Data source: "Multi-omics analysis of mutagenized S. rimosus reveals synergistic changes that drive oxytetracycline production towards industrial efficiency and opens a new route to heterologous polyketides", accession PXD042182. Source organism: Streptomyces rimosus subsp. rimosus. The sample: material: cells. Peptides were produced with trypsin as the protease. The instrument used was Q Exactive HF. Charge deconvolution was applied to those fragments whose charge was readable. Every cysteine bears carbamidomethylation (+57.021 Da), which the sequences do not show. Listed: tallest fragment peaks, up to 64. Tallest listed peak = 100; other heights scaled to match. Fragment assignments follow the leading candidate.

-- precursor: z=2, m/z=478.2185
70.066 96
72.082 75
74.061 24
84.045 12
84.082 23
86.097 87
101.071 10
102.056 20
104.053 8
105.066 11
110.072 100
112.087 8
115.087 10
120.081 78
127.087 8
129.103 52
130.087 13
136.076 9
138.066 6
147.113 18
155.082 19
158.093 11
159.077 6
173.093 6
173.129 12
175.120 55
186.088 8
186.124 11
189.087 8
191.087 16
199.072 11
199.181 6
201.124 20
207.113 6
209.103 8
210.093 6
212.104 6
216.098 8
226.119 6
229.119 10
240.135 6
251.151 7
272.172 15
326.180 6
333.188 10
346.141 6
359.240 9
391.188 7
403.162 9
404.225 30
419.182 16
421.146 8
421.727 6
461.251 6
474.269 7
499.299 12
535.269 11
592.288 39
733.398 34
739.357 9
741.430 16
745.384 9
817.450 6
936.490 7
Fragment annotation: 175.120 -> y(1) | 333.188 -> y(3) | 404.225 -> y(4) | 535.269 -> y(5) | 592.288 -> y(6) | 739.357 -> y(7) | 158.093 -> y(1)-17 | 199.072 -> b(2)-18 | 346.141 -> b(3)-18 | 403.162 -> b(4)-18 | 102.056 -> a(1) | 189.087 -> a(2) | 84.045 -> Imm-E-18 | 104.053 -> Imm-M | 112.087 -> Imm-R-17 | 120.081 -> Imm-F
Proposed sequence: ESFGMASAR (prob. 0.99)
Modified residues: none
Molecular formula: C39H62N12O14S
Mass error: -0.5 ppm
Explained intensity: 27%
Bond coverage: 6 of 8
Protein's organism: Streptomyces rimosus
Observed mass: 954.422 Da